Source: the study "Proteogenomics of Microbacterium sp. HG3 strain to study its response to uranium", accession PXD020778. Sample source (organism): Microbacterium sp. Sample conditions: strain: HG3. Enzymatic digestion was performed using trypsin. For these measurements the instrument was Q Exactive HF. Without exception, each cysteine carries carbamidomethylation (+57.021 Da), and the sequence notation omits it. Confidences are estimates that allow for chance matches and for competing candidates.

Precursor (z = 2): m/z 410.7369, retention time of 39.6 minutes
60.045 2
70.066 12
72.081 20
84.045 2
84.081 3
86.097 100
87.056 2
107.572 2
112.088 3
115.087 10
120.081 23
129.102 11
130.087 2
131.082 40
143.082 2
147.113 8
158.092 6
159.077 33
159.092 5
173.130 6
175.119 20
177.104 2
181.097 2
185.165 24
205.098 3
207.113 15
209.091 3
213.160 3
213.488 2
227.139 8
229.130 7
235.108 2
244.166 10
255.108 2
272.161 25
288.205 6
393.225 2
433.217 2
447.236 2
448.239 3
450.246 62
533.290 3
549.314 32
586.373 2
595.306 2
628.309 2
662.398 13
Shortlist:
  SALVGFAR, very strong, 99%
Modified residues: none
Observed mass: 819.459 Da
Assigned peaks:
a1	60.045
imm V	72.081
imm L/I	86.097
imm R-NH3	112.088
imm F	120.081
a2	131.082
y1-NH3	158.092
b2	159.077
y1	175.119
internal GF-CO	177.104
internal LV-CO	185.165
internal GF	205.098
internal LV	213.160
y2-NH3	229.130
a3	244.166
b3	272.161
y3	393.225
y4-NH3	433.217
y4	450.246
y5	549.314
y6	662.398